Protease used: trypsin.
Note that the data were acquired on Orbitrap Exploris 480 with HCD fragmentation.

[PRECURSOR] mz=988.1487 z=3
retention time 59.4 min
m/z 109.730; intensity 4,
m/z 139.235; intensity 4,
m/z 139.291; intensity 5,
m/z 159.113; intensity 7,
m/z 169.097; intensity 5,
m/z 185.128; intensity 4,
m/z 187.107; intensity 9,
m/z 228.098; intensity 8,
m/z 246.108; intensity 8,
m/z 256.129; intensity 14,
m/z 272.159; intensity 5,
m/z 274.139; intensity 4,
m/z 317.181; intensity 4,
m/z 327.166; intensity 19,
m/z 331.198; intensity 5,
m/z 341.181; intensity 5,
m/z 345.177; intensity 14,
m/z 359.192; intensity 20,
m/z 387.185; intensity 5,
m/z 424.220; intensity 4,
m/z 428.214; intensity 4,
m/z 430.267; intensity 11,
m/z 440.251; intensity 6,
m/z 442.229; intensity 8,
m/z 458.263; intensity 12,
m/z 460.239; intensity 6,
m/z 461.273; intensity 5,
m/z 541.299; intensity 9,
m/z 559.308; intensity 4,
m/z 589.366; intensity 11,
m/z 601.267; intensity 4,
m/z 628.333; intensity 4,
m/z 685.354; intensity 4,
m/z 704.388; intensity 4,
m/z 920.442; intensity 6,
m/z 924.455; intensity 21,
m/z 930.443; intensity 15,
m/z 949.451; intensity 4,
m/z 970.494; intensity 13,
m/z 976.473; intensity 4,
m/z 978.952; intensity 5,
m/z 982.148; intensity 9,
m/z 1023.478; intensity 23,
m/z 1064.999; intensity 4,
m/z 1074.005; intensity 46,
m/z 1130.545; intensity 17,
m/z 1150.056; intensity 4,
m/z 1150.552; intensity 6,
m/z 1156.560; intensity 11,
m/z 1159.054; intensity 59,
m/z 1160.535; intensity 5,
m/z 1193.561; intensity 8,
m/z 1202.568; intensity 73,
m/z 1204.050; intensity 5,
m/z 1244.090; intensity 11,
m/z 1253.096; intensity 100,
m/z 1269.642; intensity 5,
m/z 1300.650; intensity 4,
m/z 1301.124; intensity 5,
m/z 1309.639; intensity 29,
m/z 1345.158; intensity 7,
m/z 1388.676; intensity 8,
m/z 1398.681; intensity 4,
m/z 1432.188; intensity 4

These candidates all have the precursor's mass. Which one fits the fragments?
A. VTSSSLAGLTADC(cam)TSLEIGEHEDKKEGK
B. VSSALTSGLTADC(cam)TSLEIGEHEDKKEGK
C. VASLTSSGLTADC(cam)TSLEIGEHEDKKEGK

VSSALTSGLTADC(cam)TSLEIGEHEDKKEGK, option B.

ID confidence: 99%
Matched peaks:
461.273: y4
589.366: y5
704.388: y6
970.494: y8
1156.560: y10
1269.642: y11
1398.681: y12
930.443: y16++
1023.478: y18++
1074.005: y19++
1130.545: y20++
1159.054: y21++
1202.568: y22++
1253.096: y23++
1309.639: y24++
1345.158: y25++
1388.676: y26++
1432.188: y27++
187.107: b2
274.139: b3
345.177: b4
458.263: b5
559.308: b6
978.952: y17-H2O++
1064.999: y19-H2O++
1150.056: y21-H2O++
1150.552: y21-NH3++
1193.561: y22-H2O++
1244.090: y23-H2O++
1301.124: y24-NH3++
169.097: b2-H2O
256.129: b3-H2O
327.166: b4-H2O
440.251: b5-H2O
541.299: b6-H2O
628.333: b7-H2O
685.354: b8-H2O
159.113: a2
317.181: a4
430.267: a5
982.148: parent-H2O+++
185.128: internal-AL
228.098: internal-SSA-H2O
246.108: internal-SSA
272.159: internal-SAL
359.192: internal-SSAL